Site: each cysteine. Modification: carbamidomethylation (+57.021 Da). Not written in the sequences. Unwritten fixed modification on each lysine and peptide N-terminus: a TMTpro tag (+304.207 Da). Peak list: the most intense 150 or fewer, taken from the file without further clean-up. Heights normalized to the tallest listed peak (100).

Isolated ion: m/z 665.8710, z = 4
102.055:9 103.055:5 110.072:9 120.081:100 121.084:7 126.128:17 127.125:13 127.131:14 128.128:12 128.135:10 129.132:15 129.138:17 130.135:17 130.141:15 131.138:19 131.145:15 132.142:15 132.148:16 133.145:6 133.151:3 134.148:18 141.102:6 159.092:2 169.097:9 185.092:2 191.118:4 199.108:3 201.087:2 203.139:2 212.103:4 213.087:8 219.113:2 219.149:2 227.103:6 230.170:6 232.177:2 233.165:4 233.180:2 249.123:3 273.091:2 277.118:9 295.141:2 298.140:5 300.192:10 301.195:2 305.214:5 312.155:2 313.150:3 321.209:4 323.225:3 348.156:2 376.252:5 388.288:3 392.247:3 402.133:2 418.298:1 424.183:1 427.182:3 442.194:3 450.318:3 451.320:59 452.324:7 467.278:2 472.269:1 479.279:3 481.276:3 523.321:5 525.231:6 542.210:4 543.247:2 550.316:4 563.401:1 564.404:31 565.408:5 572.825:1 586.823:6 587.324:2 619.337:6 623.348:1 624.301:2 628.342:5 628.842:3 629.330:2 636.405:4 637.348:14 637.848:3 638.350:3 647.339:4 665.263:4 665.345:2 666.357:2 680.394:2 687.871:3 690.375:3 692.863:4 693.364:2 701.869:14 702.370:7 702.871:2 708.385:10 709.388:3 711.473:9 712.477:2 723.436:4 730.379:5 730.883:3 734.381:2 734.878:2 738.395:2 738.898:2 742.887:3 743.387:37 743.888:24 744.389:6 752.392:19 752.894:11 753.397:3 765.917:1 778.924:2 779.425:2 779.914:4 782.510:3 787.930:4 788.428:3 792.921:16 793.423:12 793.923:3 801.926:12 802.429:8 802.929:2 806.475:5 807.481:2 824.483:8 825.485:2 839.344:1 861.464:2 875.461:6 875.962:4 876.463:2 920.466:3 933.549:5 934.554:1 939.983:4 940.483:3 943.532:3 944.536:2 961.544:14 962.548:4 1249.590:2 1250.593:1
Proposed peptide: AFLSTHPNTETVFEAFLK [99%]
Molecular formula: C112[13C]14H192N24[15N]4O34
Calculated mass: 2659.4507 Da
Precursor error: +1.6 ppm
Backbone bonds with an ion: 16 of 17
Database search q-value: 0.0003
Measured neutral mass: 2659.455 Da
Matched peaks: 451.320 = y1 | 564.404 = y2 | 711.473 = y3 | 782.510 = y4 | 376.252 = b1 | 523.321 = b2 | 636.405 = b3 | 723.436 = b4 | 824.483 = b5 | 961.544 = b6 | 481.276 = b6 2+ | 586.823 = b8 2+ | 637.348 = b9 2+ | 701.869 = b10 2+ | 752.392 = b11 2+ | 801.926 = b12 2+ | 875.461 = b13 2+ | 939.983 = b14 2+ | 806.475 = b5-H2O | 943.532 = b6-H2O | 472.269 = b6-H2O 2+ | 628.342 = b9-H2O 2+ | 692.863 = b10-H2O 2+ | 743.387 = b11-H2O 2+ | 792.921 = b12-H2O 2+ | 933.549 = a6 | 191.118 = internal-AF-CO | 201.087 = internal-EA | 212.103 = internal-PN | 219.113 = internal-AF | 249.123 = internal-FE-CO | 277.118 = internal-FE | 295.141 = internal-PNT-H2O | 313.150 = internal-PNT | 348.156 = internal-FEA | 442.194 = internal-PNTE | 102.055 = imm E | 110.072 = imm H | 120.081 = imm F | 305.214 = intact tag | 126.128 = reporter ion | 127.125 = reporter ion | 127.131 = reporter ion | 128.128 = reporter ion | 128.135 = reporter ion | 129.132 = reporter ion | 129.138 = reporter ion | 130.135 = reporter ion | 130.141 = reporter ion | 131.138 = reporter ion | 131.145 = reporter ion | 132.142 = reporter ion | 132.148 = reporter ion | 133.145 = reporter ion | 133.151 = reporter ion | 134.148 = reporter ion | 121.084 = imm F isotope | 452.324 = y1 isotope | 565.408 = y2 isotope | 587.324 = b8 2+ isotope | 628.842 = b9-H2O 2+ isotope | 637.848 = b9 2+ isotope | 638.350 = b9 2+ 2nd isotope | 693.364 = b10-H2O 2+ isotope | 702.370 = b10 2+ isotope | 702.871 = b10 2+ 2nd isotope | 712.477 = y3 isotope | 743.888 = b11-H2O 2+ isotope | 744.389 = b11-H2O 2+ 2nd isotope | 752.894 = b11 2+ isotope | 753.397 = b11 2+ 2nd isotope | 793.423 = b12-H2O 2+ isotope | 793.923 = b12-H2O 2+ 2nd isotope | 802.429 = b12 2+ isotope | 802.929 = b12 2+ 2nd isotope | 807.481 = b5-H2O isotope | 825.485 = b5 isotope | 875.962 = b13 2+ isotope | 876.463 = b13 2+ 2nd isotope | 934.554 = a6 isotope | 940.483 = b14 2+ isotope | 944.536 = b6-H2O isotope | 962.548 = b6 isotope

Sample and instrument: Origin (species): Homo sapiens. Experimental condition: strain: PC3; fraction: 18. The peptides come from proteins digested with trypsin. Spectra were acquired by HCD fragmentation; the instrument was Q Exactive.